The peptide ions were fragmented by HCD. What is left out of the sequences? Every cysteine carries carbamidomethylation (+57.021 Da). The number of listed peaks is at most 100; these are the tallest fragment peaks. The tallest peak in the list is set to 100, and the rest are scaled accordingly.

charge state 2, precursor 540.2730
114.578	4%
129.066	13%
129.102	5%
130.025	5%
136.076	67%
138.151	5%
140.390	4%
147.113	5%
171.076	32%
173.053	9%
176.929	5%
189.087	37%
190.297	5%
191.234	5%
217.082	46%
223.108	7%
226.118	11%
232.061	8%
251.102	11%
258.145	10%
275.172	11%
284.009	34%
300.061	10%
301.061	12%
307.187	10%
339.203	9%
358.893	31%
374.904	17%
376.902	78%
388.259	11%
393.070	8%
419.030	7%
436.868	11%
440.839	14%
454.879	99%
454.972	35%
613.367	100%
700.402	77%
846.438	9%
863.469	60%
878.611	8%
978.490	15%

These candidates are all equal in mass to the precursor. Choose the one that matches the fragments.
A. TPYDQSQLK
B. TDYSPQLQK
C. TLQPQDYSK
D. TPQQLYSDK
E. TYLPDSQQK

Answer: B
The counts of b and y ions that match are 3 for A, 9 for B, 2 for C, 2 for D and 3 for E.

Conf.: 99%
Peak annotations:
129.10 → y1-H2O
136.08 → imm(Y)
147.11 → y1
189.09 → a2
217.08 → b2
223.11 → int. YS-CO
226.12 → int. PQ
251.10 → int. YS
258.15 → y2-NH3
275.17 → y2
307.19 → y5 2+
339.20 → int. PQL
388.26 → y3
613.37 → y5
700.40 → y6
846.44 → y7-NH3
863.47 → y7
978.49 → y8